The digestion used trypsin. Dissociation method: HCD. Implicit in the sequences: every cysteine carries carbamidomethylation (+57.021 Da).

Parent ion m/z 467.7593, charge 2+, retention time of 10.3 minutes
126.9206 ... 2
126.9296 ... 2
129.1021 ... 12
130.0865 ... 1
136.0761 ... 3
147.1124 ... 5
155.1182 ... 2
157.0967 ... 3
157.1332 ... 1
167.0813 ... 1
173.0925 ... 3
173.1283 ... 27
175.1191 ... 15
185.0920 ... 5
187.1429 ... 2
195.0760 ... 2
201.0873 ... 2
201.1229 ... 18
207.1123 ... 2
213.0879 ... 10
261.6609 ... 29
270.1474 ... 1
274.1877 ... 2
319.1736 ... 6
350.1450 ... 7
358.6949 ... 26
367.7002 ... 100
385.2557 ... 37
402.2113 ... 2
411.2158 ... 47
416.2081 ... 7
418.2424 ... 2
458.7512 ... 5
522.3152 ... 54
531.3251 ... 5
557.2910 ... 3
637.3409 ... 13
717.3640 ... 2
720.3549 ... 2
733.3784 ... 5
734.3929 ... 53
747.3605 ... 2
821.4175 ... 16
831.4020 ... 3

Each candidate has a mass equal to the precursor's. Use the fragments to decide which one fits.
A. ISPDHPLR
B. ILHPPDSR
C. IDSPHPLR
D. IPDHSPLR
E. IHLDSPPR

A

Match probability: 99%
Labelled peaks: 367.7002 [y6++], 522.3152 [y4], 734.3929 [y6], 411.2158 [y7++], 385.2557 [y3], 261.6609 [y4++], 173.1283 [a2], 358.6949 [y6-H2O++], 201.1229 [b2], 821.4175 [y7], 175.1191 [y1], 637.3409 [y5], 213.0879 [int. PD], 350.1450 [int. PDH], 319.1736 [y5++], 185.0920 [int. SP], 458.7512 [prec-H2O++], 157.0967 [int. SP-CO], 402.2113 [y7-H2O++], 717.3640 [y6-NH3], 167.0813 [int. SP-H2O]